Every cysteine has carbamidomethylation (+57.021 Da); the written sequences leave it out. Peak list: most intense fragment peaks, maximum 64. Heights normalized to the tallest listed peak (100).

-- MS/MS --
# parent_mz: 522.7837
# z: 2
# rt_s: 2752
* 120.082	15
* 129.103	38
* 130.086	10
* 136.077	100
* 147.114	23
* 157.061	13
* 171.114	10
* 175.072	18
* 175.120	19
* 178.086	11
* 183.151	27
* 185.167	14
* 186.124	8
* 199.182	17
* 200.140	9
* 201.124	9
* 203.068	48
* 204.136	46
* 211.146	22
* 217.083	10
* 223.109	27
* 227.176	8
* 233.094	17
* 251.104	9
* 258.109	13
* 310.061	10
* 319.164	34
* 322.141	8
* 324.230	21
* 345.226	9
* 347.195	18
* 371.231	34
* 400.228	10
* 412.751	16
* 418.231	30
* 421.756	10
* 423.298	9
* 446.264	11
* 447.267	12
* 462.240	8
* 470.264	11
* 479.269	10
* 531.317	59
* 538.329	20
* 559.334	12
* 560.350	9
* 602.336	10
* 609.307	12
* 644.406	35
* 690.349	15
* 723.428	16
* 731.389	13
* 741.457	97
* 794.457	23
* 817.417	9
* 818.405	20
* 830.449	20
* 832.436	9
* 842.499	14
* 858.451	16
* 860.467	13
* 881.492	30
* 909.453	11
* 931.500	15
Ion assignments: 741.457: y7; 531.317: y5; 203.068: b2; 204.136: y2; 129.103: y1-H2O; 644.406: y6; 319.164: y3; 371.231: y7(2+); 418.231: y4; 147.114: y1; 324.230: int(PIL); 538.329: int(PILVD); 175.072: a2; 412.751: y8-H2O(2+); 842.499: y8; 470.264: y9-H2O(2+); 421.756: y8(2+); 130.086: y1-NH3; 479.269: y9(2+); 423.298: int(PILV); 186.124: y2-H2O
Candidates: {"SN[Deamidated]TPILVDGK": "98%"}
Chemical formula: C45H77N11O17; Calculated monoisotopic mass: 1043.5499 Da; Error: +2.8 ppm; Explained intensity: 46%; Protein match: Glucose-6-phosphate isomerase (GPI, P06744); Taxon: Homo sapiens; Measured neutral mass: 1043.553 Da

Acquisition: The sample was sourced from Homo sapiens. Experimental condition: strain: RKO; material: cell lysate; health: colorectal cancer; treatment: glyceraldehyde 3-phosphate. Cleaved with trypsin. The measurements used Orbitrap Fusion Lumos as the mass spectrometer and HCD for fragmentation.